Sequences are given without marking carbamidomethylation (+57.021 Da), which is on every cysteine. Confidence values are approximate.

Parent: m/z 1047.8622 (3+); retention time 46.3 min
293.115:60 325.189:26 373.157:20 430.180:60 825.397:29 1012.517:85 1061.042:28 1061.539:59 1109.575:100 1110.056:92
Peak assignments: y19++ (1012.517) | y20++ (1061.042) | y21++ (1109.575) | b3 (373.157) | b4 (430.180) | b8 (825.397) | int(PVQ) (325.189) | y20++ M+1 (1061.539)
Candidate peptides:
  (ac)-MQAGPVQAVPPPPPVATESKQPIEEEASSK [low]

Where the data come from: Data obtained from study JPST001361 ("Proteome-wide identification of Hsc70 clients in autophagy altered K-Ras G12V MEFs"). Species sampled: Mus musculus. Protease used: trypsin. Instrument used: Q Exactive.